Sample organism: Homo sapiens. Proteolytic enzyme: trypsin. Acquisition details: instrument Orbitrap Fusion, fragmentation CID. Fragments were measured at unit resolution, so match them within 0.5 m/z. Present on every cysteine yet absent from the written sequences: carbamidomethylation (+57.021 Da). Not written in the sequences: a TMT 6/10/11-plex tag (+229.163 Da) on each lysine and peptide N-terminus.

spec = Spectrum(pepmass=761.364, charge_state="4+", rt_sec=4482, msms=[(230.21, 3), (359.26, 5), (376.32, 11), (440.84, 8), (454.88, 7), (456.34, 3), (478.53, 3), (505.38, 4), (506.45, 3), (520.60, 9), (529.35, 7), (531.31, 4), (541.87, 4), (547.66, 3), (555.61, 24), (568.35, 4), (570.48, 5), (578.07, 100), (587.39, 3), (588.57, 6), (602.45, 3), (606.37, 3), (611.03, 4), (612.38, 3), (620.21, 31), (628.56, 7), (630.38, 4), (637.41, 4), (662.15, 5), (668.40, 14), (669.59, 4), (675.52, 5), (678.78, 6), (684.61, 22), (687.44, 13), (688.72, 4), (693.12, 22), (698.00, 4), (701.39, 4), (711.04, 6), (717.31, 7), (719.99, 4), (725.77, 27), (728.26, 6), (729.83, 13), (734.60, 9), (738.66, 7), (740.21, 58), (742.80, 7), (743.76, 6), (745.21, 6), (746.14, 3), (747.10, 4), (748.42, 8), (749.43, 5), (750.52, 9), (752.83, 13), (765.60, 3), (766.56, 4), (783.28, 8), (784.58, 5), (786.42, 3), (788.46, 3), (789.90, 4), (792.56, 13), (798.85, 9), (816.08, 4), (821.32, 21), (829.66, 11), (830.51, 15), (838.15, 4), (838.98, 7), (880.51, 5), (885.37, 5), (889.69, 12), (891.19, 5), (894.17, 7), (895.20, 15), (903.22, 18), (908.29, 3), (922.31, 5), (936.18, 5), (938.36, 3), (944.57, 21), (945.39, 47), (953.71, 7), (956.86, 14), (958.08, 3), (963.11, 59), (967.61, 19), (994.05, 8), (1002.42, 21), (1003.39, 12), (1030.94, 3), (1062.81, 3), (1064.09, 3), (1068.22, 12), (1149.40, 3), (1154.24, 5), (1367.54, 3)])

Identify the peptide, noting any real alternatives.
RAQCYMDTEQYEEAVRDYEK [99%]

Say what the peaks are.
| m/z | ion |
|---|---|
| 578.07 | b7²⁺ |
| 945.39 | y13²⁺ |
| 620.21 | y8²⁺ |
| 555.61 | y7²⁺ |
| 684.61 | y9²⁺ |
| 693.12 | b9²⁺ |
| 1002.42 | y14²⁺ |
| 967.61 | b13²⁺ |
| 903.22 | b12²⁺ |
| 668.40 | y3 |
| 792.56 | b17³⁺ |
| 1068.22 | y15²⁺ |
| 376.32 | y1 |
| 520.60 | b6²⁺ |
| 783.28 | y4 |
| 568.35 | b3-NH3 |
| 505.38 | y2 |
| 669.59 | y3 M+1 |